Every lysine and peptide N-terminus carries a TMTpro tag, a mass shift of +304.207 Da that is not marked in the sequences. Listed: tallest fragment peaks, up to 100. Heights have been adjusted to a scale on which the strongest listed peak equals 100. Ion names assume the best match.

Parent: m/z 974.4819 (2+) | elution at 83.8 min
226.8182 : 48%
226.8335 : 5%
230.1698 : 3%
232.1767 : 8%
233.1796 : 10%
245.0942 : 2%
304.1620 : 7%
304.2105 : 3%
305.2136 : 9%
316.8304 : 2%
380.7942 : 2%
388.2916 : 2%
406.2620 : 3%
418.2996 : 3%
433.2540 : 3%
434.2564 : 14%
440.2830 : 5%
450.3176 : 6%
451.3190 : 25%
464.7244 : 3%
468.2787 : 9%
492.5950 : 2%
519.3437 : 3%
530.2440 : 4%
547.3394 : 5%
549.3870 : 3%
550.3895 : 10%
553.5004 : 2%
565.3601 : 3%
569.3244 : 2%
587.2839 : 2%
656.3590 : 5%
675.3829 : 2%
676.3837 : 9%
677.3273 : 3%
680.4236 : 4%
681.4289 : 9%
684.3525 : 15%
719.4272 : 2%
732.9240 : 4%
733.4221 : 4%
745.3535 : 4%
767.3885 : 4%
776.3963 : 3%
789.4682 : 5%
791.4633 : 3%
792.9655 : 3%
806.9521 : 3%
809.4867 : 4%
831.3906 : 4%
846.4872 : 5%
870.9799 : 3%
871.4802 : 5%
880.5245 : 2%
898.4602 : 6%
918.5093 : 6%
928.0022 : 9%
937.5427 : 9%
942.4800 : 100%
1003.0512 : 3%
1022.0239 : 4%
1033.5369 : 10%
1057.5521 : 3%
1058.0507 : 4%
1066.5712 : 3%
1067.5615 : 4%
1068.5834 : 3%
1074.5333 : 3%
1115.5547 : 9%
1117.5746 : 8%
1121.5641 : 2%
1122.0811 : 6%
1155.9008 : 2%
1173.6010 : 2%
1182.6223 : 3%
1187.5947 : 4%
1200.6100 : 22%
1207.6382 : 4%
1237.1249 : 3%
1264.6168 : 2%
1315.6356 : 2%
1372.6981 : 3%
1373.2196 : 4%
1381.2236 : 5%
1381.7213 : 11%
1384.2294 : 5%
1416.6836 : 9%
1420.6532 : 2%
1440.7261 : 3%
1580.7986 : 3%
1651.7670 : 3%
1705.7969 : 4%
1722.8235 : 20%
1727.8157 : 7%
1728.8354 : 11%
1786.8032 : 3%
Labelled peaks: y(2) = 304.16, y(5) = 677.33, y(6) = 776.40, y(9) = 1117.57, y(10) = 1264.62, b(1) = 468.28, b(2) = 569.32, b(3) = 684.35, b(4) = 831.39, y(7)-H2O = 871.48, y(10)-CH4SO = 1200.61, y(11)-CH4SO = 1315.64, y(12)-CH4SO = 1416.68, b(4)-CH4SO = 767.39, b(8)-CH4SO = 1207.64, b(11)-CH4SO = 1580.80, a(1) = 440.28, a(3) = 656.36, parent-CH4SO(2+) = 942.48, whole tag = 305.21
Rank 1: YTDM(+15.99)PMLVMLEER - 0.90
Modifications: oxidation on M4; Molecular formula: C78[13C]7H139N17[15N]2O26S3; Precursor error: +0.8 ppm; Cleavages seen: 7 of 12; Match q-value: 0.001
Probable second peptide in the scan: EIELEDKFENMGAQMVK [z=3] - y(1) = 451.32, b(2) = 547.34, y(2) = 550.39, b(3) = 676.38, y(3) = 681.43, b(4) = 789.47, y(4) = 809.49, y(5) = 880.52, b(5) = 918.51, y(6) = 937.54, b(6) = 1033.54, y(7) = 1068.58, y(8) = 1182.62

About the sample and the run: The protein sample was treated with trypsin for digestion. Data were collected on Orbitrap Fusion Lumos.